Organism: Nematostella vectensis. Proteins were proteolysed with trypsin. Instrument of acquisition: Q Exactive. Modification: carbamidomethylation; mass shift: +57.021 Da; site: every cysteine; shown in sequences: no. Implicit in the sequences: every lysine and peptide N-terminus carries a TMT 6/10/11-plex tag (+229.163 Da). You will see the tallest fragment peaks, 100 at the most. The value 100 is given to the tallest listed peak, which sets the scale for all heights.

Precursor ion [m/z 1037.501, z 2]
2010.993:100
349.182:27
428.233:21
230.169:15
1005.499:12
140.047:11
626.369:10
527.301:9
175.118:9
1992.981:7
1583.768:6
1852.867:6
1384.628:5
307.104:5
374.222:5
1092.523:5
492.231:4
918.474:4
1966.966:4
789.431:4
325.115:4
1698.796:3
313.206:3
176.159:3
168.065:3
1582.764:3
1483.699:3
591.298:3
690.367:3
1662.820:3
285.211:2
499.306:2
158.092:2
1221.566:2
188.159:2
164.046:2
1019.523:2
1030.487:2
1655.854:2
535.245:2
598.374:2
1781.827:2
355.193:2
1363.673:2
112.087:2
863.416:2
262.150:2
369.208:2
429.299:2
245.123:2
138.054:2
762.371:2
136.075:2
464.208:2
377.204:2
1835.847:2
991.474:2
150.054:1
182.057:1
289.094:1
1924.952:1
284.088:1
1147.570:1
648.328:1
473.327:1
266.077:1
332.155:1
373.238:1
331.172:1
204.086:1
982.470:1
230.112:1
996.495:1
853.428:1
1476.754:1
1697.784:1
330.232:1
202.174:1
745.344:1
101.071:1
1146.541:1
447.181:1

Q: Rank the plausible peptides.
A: M[+15.9949]DVVYETQTNIADSSR (99%)

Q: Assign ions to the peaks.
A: imm(Q) 101.071, imm(R-NH3) 112.087, imm(Y) 136.075, y1-NH3+ 158.092, y1+ 175.118, cleaved tag 230.169, y2-NH3+ 245.123, y2+ 262.150, y3-H2O+ 331.172, y3-NH3+ 332.155, y3+ 349.182, b1+ 377.204, b2-CH4SO+ 428.233, y4-NH3+ 447.181, y4+ 464.208, b2+ 492.231, b3-CH4SO+ 527.301, y5+ 535.245, b3+ 591.298, b4-CH4SO+ 626.369, y6+ 648.328, b4+ 690.367, y7-NH3+ 745.344, y7+ 762.371, b5-CH4SO+ 789.431, b5+ 853.428, y8+ 863.416, b6-CH4SO+ 918.474, b6+ 982.470, y9+ 991.474, prec-CH4SO++ 1005.499, b7-CH4SO+ 1019.523, y10+ 1092.523, y11+ 1221.566, y12+ 1384.628, y13+ 1483.699, y14+ 1582.764, y15+ 1697.784

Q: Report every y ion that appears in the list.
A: y1, y2, y3, y4, y5, y6, y7, y8, y9, y10, y11, y12, y13, y14 and y15.

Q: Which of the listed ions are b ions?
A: b1, b2, b3, b4, b5 and b6.

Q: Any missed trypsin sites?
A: No.